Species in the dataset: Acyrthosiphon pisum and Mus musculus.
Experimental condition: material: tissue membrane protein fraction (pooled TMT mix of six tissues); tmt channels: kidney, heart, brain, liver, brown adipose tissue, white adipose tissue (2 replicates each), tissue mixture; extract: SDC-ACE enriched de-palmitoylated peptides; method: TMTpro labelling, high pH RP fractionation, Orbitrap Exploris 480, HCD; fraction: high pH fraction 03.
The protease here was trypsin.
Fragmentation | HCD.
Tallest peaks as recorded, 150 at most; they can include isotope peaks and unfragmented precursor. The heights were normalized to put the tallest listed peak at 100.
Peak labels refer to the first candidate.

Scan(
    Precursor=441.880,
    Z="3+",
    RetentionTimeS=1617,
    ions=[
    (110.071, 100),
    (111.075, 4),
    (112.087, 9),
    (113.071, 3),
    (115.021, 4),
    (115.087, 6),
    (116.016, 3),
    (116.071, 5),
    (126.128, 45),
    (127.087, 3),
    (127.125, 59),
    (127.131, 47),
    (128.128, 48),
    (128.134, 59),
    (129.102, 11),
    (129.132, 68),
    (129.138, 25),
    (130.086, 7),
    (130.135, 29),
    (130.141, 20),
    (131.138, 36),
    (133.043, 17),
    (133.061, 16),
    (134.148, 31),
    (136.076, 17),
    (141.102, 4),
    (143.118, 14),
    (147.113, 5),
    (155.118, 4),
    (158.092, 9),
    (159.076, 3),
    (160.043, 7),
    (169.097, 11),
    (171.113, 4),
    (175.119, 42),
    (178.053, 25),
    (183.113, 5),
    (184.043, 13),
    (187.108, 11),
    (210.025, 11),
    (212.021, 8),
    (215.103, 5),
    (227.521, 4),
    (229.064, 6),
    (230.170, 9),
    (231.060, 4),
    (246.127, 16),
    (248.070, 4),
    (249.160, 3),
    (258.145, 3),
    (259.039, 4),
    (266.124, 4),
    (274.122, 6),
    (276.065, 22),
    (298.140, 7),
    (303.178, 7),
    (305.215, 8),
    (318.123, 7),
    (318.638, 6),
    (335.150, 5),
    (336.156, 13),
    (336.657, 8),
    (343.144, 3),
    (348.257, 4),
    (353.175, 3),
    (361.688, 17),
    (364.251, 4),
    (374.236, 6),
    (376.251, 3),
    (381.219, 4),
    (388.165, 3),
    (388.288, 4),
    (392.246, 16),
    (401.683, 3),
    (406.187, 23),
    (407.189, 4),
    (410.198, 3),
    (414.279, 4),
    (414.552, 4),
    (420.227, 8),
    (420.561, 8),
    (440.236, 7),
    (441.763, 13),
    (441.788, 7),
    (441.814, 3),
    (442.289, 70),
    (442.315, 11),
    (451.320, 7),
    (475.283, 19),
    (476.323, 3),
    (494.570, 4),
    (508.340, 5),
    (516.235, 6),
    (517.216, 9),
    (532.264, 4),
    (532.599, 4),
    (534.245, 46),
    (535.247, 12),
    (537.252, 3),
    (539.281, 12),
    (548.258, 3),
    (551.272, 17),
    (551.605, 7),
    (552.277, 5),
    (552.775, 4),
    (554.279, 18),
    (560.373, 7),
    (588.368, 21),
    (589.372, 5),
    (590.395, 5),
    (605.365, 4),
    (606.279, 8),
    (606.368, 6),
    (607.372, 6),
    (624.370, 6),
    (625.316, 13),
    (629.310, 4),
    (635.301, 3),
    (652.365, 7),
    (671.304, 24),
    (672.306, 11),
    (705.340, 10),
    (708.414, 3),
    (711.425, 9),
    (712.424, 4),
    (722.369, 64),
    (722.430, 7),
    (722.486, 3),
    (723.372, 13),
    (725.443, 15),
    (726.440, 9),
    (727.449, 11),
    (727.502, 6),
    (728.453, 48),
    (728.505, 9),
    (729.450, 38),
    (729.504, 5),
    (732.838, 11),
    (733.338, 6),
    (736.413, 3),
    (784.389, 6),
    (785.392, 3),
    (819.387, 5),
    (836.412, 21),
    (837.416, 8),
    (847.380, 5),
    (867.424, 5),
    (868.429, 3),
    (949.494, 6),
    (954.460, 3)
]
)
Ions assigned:
175.119: y1
303.178: y2
440.236: y3
554.279: y4
625.316: y5
722.369: y6
361.688: y6++
836.412: y7
949.494: y8
215.103: b2
158.092: y1-NH3
537.252: y4-NH3
705.340: y6-NH3
353.175: y6-NH3++
819.387: y7-NH3
410.198: y7-NH3++
187.108: a2
388.165: int(C[+57.0215]LN)
548.258: int(PANHQ)
110.071: immonium H
112.087: immonium R-NH3
133.043: immonium C(cam)
111.075: immonium H M+1
723.372: y6 M+1
837.416: y7 M+1
Candidates: {"VDC[+57.0215]LNPANHQR": "high, 99%"}
Modified residues: carbamidomethylation on C3; Chemical formula: C53H86N20O18S; Calculated monoisotopic mass: 1322.6150 Da; From protein: 1-phosphatidylinositol 3-phosphate 5-kinase (Pikfyve, Q9Z1T6); Position in protein: 1206-1216; Taxon: Mus musculus